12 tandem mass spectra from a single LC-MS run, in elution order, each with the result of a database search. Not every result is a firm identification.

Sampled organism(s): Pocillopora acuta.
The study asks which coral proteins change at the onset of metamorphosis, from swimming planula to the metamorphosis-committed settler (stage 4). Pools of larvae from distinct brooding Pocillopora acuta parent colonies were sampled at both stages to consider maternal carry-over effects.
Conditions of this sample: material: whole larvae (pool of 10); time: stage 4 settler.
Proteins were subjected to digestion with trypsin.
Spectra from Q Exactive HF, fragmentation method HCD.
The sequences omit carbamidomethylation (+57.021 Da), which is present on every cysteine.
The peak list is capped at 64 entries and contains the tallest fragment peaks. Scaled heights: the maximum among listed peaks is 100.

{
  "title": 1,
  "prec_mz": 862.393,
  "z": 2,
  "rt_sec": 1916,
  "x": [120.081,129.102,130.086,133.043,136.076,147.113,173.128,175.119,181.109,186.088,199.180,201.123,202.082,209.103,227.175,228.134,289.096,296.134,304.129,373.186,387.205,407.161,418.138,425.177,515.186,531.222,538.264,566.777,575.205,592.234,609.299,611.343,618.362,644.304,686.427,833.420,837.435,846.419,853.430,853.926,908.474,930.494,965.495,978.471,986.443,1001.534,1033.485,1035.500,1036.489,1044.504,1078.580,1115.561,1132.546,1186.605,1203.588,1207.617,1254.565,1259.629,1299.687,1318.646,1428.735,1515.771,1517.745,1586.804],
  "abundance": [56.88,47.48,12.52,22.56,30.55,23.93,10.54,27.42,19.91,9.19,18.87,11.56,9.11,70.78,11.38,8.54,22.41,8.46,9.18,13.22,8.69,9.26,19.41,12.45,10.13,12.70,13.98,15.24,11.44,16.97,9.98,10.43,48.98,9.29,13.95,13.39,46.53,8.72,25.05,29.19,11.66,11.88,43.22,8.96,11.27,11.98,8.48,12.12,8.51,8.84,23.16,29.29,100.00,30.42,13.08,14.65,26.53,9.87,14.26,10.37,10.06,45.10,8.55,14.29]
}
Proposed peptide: GDFSNAPGDNMPFQVK
Est. probability: 90%
Close rivals: n/a
Elemental formula: C75H110N20O25S | Calculated monoisotopic mass: 1722.7672 Da | Stretches of unproven order: G1-S4, D9-M11, P12-V15
Peaks accounted for: 147.113 y(1), 618.362 y(5), 978.471 y(8), 1035.500 y(9), 1132.546 y(10), 566.777 y(10) 2+, 1203.588 y(11), 407.161 b(4), 592.234 b(6), 129.102 y(1)-H2O, 130.086 y(1)-NH3, 846.419 y(7)-NH3, 575.205 b(6)-NH3, 373.186 internal PFQ, 418.138 internal GDNM, 120.081 imm(F)
Likely interfering peptide: HASELANAEDVAEVLR/2 at m/z 862.43, with 175.119 y(1), 209.103 b(2), 296.134 b(3), 425.177 b(4), 538.264 b(5), 609.299 b(6), 930.494 y(8), 1001.534 y(9), 1186.605 y(11), 1299.687 y(12), 1428.735 y(13), 1515.771 y(14), 1586.804 y(15)

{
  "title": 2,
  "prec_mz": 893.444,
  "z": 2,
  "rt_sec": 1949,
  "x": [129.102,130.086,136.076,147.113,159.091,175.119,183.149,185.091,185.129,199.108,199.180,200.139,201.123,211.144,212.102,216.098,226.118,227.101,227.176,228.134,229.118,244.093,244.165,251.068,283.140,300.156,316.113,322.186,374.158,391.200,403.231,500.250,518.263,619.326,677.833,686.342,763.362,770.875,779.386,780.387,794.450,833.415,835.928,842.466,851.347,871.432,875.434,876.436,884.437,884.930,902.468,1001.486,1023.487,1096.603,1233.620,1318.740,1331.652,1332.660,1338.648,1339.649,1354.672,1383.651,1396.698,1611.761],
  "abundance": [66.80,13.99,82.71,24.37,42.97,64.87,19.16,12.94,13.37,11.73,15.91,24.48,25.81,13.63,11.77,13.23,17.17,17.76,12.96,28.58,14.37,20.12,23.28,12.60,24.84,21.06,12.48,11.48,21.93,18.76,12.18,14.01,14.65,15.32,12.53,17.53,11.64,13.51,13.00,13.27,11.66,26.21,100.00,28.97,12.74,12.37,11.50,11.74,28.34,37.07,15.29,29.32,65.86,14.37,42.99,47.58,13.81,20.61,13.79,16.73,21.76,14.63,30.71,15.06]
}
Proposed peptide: DIWPTRDELQEVER
Est. probability: 45%
Close rivals: DLWPTRDELQEVER - 45%
The sequence fits with Ile and with Leu.
Peaks accounted for (top candidate): 175.119 y(1), 403.231 y(3), 902.468 y(7), 686.342 y(11) 2+, 779.386 y(12) 2+, 835.928 y(13) 2+, 229.118 b(2), 884.437 b(7), 1383.651 b(11), 1611.761 b(13), 1354.672 y(11)-NH3, 677.833 y(11)-NH3 2+, 770.875 y(12)-NH3 2+, 201.123 a(2), 884.930 precursor-NH3 2+, 159.091 imm(W)

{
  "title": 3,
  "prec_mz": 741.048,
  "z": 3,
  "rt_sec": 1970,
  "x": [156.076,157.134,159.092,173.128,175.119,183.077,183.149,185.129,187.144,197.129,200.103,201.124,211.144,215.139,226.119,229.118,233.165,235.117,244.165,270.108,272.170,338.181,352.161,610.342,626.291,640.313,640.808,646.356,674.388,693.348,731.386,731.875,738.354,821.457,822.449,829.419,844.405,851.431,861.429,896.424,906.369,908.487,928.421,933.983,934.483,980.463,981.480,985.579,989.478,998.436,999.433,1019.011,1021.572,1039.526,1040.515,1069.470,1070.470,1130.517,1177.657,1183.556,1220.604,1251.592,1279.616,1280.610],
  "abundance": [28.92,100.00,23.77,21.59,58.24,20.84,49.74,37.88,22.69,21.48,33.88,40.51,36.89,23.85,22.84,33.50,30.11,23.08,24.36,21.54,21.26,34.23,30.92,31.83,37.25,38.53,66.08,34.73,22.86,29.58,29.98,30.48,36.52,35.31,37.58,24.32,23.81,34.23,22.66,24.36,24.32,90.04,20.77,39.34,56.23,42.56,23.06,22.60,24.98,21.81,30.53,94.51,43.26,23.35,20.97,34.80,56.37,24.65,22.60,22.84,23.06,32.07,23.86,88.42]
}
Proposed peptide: AISDADLDKDGVISFEELKR
Est. probability: 90%
Close rivals: n/a
Elemental formula: C96H157N25O35 | Calculated monoisotopic mass: 2220.1274 Da | Stretches of unproven order: A1-I2, S3-D10, G11-V12, E16-K19
Peaks accounted for: 175.119 y(1), 674.388 y(5), 821.457 y(6), 908.487 y(7), 1021.572 y(8), 1177.657 y(10), 1019.011 y(18) 2+, 185.129 b(2), 1183.556 b(12)-NH3, 157.134 a(2), 244.165 a(3)

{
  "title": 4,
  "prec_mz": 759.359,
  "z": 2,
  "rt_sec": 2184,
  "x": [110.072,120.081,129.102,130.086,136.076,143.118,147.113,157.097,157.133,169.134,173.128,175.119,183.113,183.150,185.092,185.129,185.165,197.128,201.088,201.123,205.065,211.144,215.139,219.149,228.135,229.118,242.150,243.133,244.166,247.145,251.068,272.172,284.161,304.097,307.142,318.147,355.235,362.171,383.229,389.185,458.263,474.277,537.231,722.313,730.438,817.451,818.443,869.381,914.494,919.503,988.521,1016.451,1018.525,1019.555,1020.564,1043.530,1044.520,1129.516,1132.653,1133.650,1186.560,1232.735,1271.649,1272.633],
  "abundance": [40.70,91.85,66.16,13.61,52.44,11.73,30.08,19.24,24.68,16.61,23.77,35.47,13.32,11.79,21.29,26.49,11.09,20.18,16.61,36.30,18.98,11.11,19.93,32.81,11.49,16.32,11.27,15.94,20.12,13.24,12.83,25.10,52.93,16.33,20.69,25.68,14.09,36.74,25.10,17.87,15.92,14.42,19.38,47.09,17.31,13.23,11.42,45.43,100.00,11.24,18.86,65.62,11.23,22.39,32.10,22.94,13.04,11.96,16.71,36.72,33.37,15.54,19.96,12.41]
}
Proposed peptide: ALM(ox)GLFFGQTECK
Est. probability: 99%
Close rivals: n/a
Elemental formula: C67H104N16O20S2 | Calculated monoisotopic mass: 1516.7054 Da | Stretches of unproven order: A1-L2, G8-Q9, T10-E11
Peaks accounted for: 147.113 y(1), 307.142 y(2), 537.231 y(4), 722.313 y(6), 869.381 y(7), 1016.451 y(8), 1186.560 y(10), 185.129 b(2), 389.185 b(4), 129.102 y(1)-H2O, 130.086 y(1)-NH3, 157.133 a(2), 318.147 internal LM(ox)G, 120.081 imm(F)

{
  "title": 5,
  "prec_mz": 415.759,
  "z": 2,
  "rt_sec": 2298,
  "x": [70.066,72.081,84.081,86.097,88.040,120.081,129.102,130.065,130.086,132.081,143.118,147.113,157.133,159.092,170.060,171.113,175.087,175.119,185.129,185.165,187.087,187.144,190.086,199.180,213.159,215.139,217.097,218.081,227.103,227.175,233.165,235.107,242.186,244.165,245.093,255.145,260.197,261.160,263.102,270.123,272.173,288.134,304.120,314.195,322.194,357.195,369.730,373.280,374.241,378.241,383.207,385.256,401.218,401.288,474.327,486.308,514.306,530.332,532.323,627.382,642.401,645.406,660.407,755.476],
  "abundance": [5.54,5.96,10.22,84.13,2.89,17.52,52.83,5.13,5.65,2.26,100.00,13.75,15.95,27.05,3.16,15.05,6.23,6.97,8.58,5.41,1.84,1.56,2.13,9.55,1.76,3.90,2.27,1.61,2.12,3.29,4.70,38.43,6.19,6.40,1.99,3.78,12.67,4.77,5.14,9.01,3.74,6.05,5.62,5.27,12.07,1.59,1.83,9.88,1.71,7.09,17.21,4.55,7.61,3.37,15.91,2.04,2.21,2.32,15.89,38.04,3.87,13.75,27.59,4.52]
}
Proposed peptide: GLWTLIK
Est. probability: 98%
Close rivals: n/a
Elemental formula: C41H67N9O9 | Calculated monoisotopic mass: 829.5062 Da | Stretches of unproven order: G1-L2
Peaks accounted for: 147.113 y(1), 260.197 y(2), 373.280 y(3), 474.327 y(4), 660.407 y(5), 171.113 b(2), 357.195 b(3), 129.102 y(1)-H2O, 130.086 y(1)-NH3, 242.186 y(2)-H2O, 642.401 y(5)-H2O, 322.194 y(5)-NH3 2+, 755.476 y(6)-H2O, 378.241 y(6)-H2O 2+, 143.118 a(2), 187.144 internal TL-CO, 199.180 internal LI-CO, 215.139 internal TL, 227.175 internal LI, 270.123 internal WT-H2O, 288.134 internal WT, 383.207 internal LWT-H2O, 401.218 internal LWT, 84.081 imm(K-NH3), 86.097 imm(L/I), 159.092 imm(W)

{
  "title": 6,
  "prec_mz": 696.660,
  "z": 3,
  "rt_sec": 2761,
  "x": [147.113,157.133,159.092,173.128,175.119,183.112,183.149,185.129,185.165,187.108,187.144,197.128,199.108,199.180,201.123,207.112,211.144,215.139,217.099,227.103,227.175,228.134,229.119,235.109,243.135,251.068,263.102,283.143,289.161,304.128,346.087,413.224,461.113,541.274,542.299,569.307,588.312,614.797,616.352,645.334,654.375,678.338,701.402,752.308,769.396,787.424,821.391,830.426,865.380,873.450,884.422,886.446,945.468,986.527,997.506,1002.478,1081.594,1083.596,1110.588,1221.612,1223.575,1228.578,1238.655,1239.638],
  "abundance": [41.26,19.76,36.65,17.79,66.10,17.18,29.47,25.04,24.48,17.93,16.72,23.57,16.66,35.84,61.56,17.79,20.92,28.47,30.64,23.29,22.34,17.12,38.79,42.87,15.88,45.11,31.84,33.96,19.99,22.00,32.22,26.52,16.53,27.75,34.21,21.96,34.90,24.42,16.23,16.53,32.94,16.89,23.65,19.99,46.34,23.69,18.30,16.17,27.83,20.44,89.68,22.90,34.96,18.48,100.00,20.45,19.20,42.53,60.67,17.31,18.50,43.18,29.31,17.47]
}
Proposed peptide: FDDDDLQQLLDDIQTHR at M+1
Est. probability: 90%
Close rivals: n/a
Elemental formula: C88H135N25O34 | Calculated monoisotopic mass: 2085.9603 Da | Stretches of unproven order: F1-D2, D3-Q7, I13-Q14, T15-H16
Peaks accounted for: 175.119 y(1), 413.224 y(3), 654.375 y(5), 769.396 y(6), 884.422 y(7), 997.506 y(8), 1110.588 y(9), 1238.655 y(10), 263.102 b(2), 1221.612 y(10)-NH3, 235.109 a(2), 346.087 internal DDD, 461.113 internal DDDD

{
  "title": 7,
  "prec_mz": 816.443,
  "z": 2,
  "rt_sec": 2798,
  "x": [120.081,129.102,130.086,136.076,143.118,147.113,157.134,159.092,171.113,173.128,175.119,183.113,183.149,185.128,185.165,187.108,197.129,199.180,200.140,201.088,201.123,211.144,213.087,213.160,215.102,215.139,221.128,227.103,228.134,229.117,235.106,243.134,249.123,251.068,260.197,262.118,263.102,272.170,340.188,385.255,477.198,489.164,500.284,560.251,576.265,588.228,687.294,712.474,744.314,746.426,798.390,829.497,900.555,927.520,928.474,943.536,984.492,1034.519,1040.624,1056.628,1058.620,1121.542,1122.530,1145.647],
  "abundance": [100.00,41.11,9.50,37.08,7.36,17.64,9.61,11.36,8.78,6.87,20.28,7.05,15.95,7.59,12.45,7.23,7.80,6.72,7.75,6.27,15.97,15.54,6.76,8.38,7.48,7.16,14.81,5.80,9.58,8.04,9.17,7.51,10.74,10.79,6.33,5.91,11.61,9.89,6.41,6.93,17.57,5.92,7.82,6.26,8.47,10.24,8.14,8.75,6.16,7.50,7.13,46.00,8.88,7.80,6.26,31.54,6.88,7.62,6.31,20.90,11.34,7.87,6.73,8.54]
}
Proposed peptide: FDVDVINPPLAYLR
Est. probability: 90%
Close rivals: n/a
Elemental formula: C77H118N18O21 | Calculated monoisotopic mass: 1630.8719 Da | Stretches of unproven order: F1-D2, V3-D4, P8-L13
Peaks accounted for: 175.119 y(1), 829.497 y(7), 943.536 y(8), 1056.628 y(9), 263.102 b(2), 477.198 b(4), 576.265 b(5), 235.106 a(2), 120.081 imm(F), 136.076 imm(Y)

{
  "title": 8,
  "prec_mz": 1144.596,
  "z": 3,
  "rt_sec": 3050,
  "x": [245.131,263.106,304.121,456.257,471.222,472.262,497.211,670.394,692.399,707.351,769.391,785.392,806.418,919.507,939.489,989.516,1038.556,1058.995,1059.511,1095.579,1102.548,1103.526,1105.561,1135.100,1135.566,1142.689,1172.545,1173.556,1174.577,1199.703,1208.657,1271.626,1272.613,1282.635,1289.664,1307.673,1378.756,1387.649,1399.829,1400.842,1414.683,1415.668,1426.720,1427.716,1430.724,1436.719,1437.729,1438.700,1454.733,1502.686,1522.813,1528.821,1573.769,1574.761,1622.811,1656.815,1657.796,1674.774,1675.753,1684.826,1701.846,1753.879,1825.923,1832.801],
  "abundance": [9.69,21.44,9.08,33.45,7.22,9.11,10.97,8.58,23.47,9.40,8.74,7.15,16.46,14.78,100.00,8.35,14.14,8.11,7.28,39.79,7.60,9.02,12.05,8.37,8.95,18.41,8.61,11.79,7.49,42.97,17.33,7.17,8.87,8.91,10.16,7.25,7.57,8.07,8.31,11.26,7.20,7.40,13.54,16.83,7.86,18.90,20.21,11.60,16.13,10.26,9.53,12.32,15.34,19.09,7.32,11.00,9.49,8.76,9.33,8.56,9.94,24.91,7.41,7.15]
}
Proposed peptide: FAHDPLVLGETTFPATGQGNGLLGVPGDLTPPSR
Est. probability: 60%
Close rivals: n/a
Peaks accounted for: 456.257 y(4), 670.394 y(6), 939.489 y(9), 1038.556 y(10), 1095.579 y(11), 1208.657 y(12), 1378.756 y(14)

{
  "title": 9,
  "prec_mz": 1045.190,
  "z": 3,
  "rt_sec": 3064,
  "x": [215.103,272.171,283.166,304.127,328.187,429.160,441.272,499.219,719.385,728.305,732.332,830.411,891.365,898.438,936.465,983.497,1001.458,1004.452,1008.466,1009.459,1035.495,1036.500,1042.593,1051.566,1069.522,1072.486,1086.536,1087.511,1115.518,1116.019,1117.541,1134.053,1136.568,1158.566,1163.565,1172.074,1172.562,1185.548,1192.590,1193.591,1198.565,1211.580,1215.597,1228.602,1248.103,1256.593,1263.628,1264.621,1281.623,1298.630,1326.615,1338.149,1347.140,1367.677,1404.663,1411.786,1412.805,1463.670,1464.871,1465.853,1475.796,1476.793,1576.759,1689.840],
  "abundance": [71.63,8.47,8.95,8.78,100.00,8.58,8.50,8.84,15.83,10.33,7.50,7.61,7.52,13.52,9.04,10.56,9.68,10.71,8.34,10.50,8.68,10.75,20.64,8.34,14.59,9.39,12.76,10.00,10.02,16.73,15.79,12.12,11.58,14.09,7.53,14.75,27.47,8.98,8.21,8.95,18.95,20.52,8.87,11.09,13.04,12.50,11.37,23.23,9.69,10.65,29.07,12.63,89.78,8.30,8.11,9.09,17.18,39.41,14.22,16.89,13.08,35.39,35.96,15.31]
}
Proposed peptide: DVLLPTVEEGDYLILHDCGANSLSLFSR
Est. probability: 99%
Close rivals: n/a
Elemental formula: C138H217N35O46S | Calculated monoisotopic mass: 3132.5438 Da | Stretches of unproven order: D1-V2, G10-D11, Y12-L13, G19-R28
Peaks accounted for: 1051.566 y(10), 1211.580 y(11), 1326.615 y(12), 1463.670 y(13), 732.332 y(13) 2+, 1576.759 y(14), 1689.840 y(15), 983.497 y(17) 2+, 1069.522 y(19) 2+, 1134.053 y(20) 2+, 1198.565 y(21) 2+, 1248.103 y(22) 2+, 1298.630 y(23) 2+, 1347.140 y(24) 2+, 215.103 b(2), 328.187 b(3), 441.272 b(4), 1338.149 y(24)-H2O 2+

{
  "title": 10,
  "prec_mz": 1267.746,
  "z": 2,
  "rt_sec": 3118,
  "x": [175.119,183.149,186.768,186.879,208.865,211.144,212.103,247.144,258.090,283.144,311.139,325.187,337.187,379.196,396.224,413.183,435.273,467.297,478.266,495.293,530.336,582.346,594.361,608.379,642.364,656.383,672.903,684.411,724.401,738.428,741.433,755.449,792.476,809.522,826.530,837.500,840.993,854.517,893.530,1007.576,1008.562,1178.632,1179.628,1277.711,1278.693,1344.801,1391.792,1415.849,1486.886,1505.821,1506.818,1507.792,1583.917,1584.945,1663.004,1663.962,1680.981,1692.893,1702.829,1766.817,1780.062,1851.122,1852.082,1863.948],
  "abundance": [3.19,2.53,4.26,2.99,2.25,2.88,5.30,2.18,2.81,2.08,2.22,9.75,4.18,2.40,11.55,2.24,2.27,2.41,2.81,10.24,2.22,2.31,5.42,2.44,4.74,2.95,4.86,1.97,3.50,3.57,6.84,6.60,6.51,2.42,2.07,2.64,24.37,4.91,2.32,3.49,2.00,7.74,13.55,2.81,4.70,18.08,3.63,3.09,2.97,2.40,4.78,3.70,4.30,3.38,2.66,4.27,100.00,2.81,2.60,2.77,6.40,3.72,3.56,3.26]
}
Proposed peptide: VFLPNLAVPPAAPPQVNPLLLTPR
Est. probability: 90%
Close rivals: n/a
Elemental formula: C121H196N30O29 | Calculated monoisotopic mass: 2533.4785 Da | Stretches of unproven order: V1-F2, L3-L6, P13-N17, P18-P23
Peaks accounted for: 175.119 y(1), 809.522 y(7), 1344.801 y(12), 672.903 y(12) 2+, 1415.849 y(13), 1486.886 y(14), 1583.917 y(15), 792.476 y(15) 2+, 1680.981 y(16), 840.993 y(16) 2+, 1780.062 y(17), 1851.122 y(18), 247.144 b(2), 684.411 b(6), 755.449 b(7), 854.517 b(8), 1663.962 y(16)-NH3, 738.428 b(7)-NH3, 837.500 b(8)-NH3, 183.149 internal LP-CO, 211.144 internal LP, 212.103 internal PN, 325.187 internal LPN, 337.187 internal PPAA, 396.224 internal PNLA, 495.293 internal PNLAV
Likely interfering peptide: FYTEEGNWDLVGNNTPIFFIR/2 at m/z 1266.62, with 311.139 b(2), 435.273 y(3), 582.346 y(4), 893.530 y(7), 1007.576 y(8), 1178.632 y(10), 1277.711 y(11), 1505.821 y(13)

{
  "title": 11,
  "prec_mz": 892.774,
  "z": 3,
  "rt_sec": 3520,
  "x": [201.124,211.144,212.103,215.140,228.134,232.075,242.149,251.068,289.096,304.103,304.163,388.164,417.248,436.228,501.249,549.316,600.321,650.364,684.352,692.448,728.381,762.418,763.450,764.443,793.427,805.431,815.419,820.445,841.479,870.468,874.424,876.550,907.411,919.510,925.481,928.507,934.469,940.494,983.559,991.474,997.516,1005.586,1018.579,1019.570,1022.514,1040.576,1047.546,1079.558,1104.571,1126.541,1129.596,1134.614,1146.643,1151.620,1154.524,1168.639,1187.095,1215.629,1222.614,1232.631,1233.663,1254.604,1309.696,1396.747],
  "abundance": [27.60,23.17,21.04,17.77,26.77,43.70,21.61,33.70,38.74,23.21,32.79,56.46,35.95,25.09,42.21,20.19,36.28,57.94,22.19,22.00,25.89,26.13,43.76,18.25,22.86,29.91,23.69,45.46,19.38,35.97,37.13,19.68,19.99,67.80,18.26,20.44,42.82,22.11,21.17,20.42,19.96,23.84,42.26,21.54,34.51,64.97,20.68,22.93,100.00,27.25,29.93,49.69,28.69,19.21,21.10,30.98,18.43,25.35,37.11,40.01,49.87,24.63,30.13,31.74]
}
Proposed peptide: CQVLVQSLQDCLQGLEM(ox)QLLER
Est. probability: 99%
Close rivals: n/a
Elemental formula: C111H190N32O38S3 | Calculated monoisotopic mass: 2675.3081 Da | Stretches of unproven order: C1-Q2, Q9-L12, M17-L19, E21-R22
Peaks accounted for: 304.163 y(2), 417.248 y(3), 805.431 y(6), 934.469 y(7), 1047.546 y(8), 1104.571 y(9), 1232.631 y(10), 289.096 b(2), 388.164 b(3), 501.249 b(4), 600.321 b(5), 728.381 b(6), 815.419 b(7), 928.507 b(8), 870.468 y(7)-CH4SO, 983.559 y(8)-CH4SO, 1040.576 y(9)-CH4SO, 1168.639 y(10)-CH4SO

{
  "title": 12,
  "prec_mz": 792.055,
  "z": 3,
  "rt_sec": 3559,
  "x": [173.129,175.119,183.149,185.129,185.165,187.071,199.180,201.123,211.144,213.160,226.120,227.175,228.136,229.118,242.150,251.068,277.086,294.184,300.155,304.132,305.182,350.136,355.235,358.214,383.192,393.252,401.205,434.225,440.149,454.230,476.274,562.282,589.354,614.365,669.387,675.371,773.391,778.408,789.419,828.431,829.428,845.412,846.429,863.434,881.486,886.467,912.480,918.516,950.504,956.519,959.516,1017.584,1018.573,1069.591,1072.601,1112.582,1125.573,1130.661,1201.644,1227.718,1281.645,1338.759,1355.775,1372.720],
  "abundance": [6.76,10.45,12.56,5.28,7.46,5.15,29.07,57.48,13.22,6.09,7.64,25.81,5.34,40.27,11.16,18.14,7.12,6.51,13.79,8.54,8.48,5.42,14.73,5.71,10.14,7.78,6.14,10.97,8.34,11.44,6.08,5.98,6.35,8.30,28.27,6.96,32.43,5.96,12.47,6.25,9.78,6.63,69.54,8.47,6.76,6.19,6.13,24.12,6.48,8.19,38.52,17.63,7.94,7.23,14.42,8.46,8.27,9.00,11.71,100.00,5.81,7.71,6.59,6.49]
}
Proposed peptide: DLATAYDIYM(ox)ELIGNLQEGTK
Est. probability: 99%
Close rivals: n/a
Elemental formula: C104H164N24O37S | Calculated monoisotopic mass: 2373.1410 Da | Stretches of unproven order: D1-L2, A5-M10, G19-K21
Peaks accounted for: 305.182 y(3), 434.225 y(4), 562.282 y(5), 675.371 y(6), 789.419 y(7), 846.429 y(8), 959.516 y(9), 1072.601 y(10), 1201.644 y(11), 229.118 b(2), 300.155 b(3), 401.205 b(4), 828.431 y(8)-H2O, 383.192 b(4)-H2O, 454.230 b(5)-H2O, 845.412 b(8)-H2O, 201.123 a(2), 350.136 internal AYD, 440.149 internal YM(ox)E
Likely interfering peptide: LLQPLVESLLESLK/2 at m/z 791.48, with 227.175 b(2), 355.235 b(3), 476.274 y(4), 589.354 y(5), 918.516 y(8), 1017.584 y(9), 1130.661 y(10), 1227.718 y(11), 1355.775 y(12)